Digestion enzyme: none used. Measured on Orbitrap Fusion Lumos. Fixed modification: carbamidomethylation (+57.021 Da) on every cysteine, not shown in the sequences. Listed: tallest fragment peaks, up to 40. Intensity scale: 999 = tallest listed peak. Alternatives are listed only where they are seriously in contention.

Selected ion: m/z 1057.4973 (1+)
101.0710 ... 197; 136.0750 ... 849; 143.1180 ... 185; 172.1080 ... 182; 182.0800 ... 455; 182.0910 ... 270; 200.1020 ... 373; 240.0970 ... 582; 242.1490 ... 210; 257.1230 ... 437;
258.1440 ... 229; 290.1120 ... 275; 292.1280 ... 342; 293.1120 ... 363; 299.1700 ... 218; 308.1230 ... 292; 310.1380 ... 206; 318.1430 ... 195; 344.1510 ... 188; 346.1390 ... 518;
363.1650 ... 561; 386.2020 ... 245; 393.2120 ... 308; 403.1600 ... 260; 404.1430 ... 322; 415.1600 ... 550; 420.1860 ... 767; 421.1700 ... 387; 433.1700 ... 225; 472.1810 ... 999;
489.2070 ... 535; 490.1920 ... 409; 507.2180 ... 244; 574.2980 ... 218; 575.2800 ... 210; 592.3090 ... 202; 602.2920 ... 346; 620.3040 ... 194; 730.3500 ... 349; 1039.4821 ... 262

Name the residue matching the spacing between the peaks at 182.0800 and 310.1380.
A residue mass of 128.0586, that of glutamine (Q), matches the observed gap of 128.0580.

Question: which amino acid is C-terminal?
Tyrosine (Y).

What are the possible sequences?
  QAYSGIQQY - 0.99

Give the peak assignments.
- 101.07: a1
- 136.08: Imm-Y
- 172.11: a2
- 182.08: y1
- 200.10: b2
- 258.14: int. SGI
- 290.11: int. YSG-H2O
- 292.13: y2-H2O
- 299.17: int. GIQ
- 308.12: int. YSG
- 310.14: y2
- 363.17: b3
- 386.20: int. SGIQ
- 420.19: y3-H2O
- 433.17: b4-NH3
- 489.21: b5-H2O
- 490.19: b5-NH3
- 507.22: b5
- 592.31: a6
- 602.29: b6-H2O
- 620.30: b6
- 730.35: b7-H2O
- 1039.48: p-H2O

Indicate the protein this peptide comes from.
CUGBP Elav-like family member 1 (CELF1, Q92879, Homo sapiens), residues 361 to 369; it is shared, with other genes numbering 1.